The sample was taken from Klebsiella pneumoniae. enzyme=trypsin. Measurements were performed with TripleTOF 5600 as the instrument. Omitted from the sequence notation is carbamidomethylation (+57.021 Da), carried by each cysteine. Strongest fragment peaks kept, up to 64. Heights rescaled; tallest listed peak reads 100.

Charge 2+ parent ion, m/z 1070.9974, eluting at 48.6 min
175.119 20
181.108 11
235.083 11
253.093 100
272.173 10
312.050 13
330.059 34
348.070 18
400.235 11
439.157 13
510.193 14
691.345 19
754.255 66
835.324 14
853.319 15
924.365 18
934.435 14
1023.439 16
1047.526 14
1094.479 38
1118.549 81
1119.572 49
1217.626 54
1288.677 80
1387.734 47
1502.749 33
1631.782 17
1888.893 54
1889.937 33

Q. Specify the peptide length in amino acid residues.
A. Length: 19 residues.

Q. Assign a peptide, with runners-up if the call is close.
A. HDGEAEDVAVALNEQYQPR, firm, 99%

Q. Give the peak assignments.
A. 175.119: y1+, 272.173: y2+, 400.235: y3+, 691.345: y5+, 934.435: y7+, 1047.526: y8+, 1118.549: y9+, 1217.626: y10+, 1288.677: y11+, 1387.734: y12+, 1502.749: y13+, 1631.782: y14+, 1888.893: y17+, 253.093: b2+, 439.157: b4+, 510.193: b5+, 754.255: b7+, 853.319: b8+, 924.365: b9+, 1023.439: b10+, 1094.479: b11+, 235.083: b2-H2O+, 835.324: b8-H2O+